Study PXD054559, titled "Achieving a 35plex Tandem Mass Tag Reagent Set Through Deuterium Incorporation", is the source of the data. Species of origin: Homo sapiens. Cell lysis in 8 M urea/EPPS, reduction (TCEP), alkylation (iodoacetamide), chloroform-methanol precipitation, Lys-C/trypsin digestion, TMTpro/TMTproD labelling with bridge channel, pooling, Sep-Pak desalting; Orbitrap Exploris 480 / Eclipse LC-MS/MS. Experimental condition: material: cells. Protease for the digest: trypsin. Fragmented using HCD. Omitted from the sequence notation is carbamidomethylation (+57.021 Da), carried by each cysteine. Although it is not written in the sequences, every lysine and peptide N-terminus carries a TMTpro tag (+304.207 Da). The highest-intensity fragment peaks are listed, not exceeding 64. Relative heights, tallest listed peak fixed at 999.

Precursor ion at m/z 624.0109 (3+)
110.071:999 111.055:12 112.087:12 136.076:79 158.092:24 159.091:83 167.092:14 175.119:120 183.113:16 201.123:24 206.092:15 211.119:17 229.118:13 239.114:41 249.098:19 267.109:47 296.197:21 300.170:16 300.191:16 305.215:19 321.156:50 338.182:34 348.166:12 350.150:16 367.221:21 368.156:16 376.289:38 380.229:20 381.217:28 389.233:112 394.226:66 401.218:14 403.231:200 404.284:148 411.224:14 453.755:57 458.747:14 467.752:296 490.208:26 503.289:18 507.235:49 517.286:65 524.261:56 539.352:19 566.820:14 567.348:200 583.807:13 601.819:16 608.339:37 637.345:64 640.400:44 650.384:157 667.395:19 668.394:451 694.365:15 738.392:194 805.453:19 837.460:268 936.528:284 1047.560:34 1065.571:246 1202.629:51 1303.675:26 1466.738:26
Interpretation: VYTHEVVTLWYR (99%)
Mods: only the fixed ones
Monoisotopic mass: 1869.0110 Da
Cleavages seen: 11 of 11
Organism: Homo sapiens
Observed mass: 1869.011 Da
Peak identities: [(175.119, "y1"), (338.182, "y2"), (524.261, "y3"), (637.345, "y4"), (738.392, "y5"), (837.460, "y6"), (936.528, "y7"), (1065.571, "y8"), (1202.629, "y9"), (601.819, "y9^2+"), (1303.675, "y10"), (1466.738, "y11"), (404.284, "b1"), (567.348, "b2"), (668.394, "b3"), (805.453, "b4"), (403.231, "b4^2+"), (467.752, "b5^2+"), (517.286, "b6^2+"), (566.820, "b7^2+"), (158.092, "y1-NH3"), (321.156, "y2-NH3"), (507.235, "y3-NH3"), (1047.560, "y8-H2O"), (650.384, "b3-H2O"), (394.226, "b4-H2O^2+"), (458.747, "b5-H2O^2+"), (608.339, "b8-H2O^2+"), (376.289, "a1"), (539.352, "a2"), (640.400, "a3"), (183.113, "internal VT-H2O"), (201.123, "internal VT"), (211.119, "internal TH-CO"), (229.118, "internal EV"), (239.114, "internal TH"), (249.098, "internal HE-H2O"), (267.109, "internal HE"), (300.170, "internal LW"), (300.191, "internal VVT"), (350.150, "internal WY"), (368.156, "internal THE"), (401.218, "internal TLW"), (110.071, "imm(H)"), (112.087, "imm(R-NH3)"), (136.076, "imm(Y)"), (159.091, "imm(W)"), (305.215, "intact tag")]